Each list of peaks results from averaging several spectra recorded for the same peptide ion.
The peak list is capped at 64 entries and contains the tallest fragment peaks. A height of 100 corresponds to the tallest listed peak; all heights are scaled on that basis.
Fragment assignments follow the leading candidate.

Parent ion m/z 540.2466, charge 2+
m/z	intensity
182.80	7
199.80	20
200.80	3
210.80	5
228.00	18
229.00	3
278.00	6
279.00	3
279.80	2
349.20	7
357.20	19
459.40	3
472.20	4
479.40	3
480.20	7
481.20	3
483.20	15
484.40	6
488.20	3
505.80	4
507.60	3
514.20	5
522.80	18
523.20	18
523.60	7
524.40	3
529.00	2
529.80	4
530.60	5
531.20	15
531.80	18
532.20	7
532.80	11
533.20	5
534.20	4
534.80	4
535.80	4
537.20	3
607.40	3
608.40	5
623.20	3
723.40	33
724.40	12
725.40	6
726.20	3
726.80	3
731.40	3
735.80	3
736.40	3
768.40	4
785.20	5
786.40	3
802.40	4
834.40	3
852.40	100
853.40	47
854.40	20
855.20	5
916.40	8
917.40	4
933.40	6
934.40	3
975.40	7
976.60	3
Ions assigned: 349.20 (y3 +AMK), 480.20 (y4 +M), 608.40 (y5 +Q), 723.40 (y6 +D), 852.40 (y7 +E), 483.20 (y8²⁺ +L), 228.00 (b2 +NL), 357.20 (b3 +E), 472.20 (b4 +D), 731.40 (b6 +QM), 802.40 (b7 +A), 933.40 (b8 +M), 834.40 (y7-H2O), 916.40 (b8-NH3), 531.20 (parent-H2O²⁺), 481.20 (y4 isotope), 724.40 (y6 isotope), 853.40 (y7 isotope), 917.40 (b8-NH3 isotope), 934.40 (b8 isotope)
Best match: NLEDQMAMK (0.99)
Explained intensity: 55%; Bond coverage: 8 of 8; Order taken from the database: none

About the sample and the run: Sample species: Danio rerio. Fragmentation type: CID. Low-resolution MS/MS; allow 0.5 m/z on fragment masses.